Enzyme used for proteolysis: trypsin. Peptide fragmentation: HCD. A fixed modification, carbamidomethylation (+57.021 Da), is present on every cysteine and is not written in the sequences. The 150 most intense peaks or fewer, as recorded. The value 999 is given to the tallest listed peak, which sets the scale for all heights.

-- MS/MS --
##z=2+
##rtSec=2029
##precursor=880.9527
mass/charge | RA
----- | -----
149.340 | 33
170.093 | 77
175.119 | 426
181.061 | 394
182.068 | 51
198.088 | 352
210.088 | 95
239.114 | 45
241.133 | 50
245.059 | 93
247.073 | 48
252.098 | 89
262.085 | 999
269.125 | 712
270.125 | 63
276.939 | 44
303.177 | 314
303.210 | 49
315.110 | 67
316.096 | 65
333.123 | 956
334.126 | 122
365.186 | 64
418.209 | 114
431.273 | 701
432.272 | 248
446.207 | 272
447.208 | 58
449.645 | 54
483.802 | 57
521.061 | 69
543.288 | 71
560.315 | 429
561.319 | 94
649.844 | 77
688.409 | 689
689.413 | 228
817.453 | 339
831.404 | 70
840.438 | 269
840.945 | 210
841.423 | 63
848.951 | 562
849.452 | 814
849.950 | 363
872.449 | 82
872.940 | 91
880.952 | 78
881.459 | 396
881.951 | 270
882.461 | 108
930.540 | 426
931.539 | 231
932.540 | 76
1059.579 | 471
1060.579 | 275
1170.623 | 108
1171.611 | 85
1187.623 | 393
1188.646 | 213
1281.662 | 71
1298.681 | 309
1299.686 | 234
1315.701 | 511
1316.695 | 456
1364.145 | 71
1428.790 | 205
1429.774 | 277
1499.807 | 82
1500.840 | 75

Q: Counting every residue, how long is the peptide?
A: Length: 14 residues.

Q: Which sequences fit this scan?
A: NM(ox)AIQQELEKEKQR - 0.99

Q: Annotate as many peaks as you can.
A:
175.119	y1
303.177	y2
431.273	y3
560.315	y4
688.409	y5
817.453	y6
930.540	y7
1059.579	y8
1315.701	y10
1428.790	y11
1499.807	y12
262.085	b2
333.123	b3
446.207	b4
543.288	y4-17
1298.681	y10-17
649.844	y10-17^2
198.088	b2-64
245.059	b2-17
269.125	b3-64
315.110	b3-18
316.096	b3-17
418.209	a4
848.951	precursor-64^2
880.952	precursor^2
270.125	b3-64 isotope
334.126	b3 isotope
447.208	b4 isotope
561.319	y4 isotope
689.413	y5 isotope
849.452	precursor-64^2 isotope
849.950	precursor-64^2 2nd isotope
931.539	y7 isotope
932.540	y7 2nd isotope
1060.579	y8 isotope
1299.686	y10-17 isotope
1316.695	y10 isotope

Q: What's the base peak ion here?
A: The peak at m/z 262.085 is the ion b2, which here means the first 2 residues (NM), charge 1+.

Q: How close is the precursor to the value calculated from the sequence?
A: The calculated m/z is 880.9516, so the error is +1.2 ppm.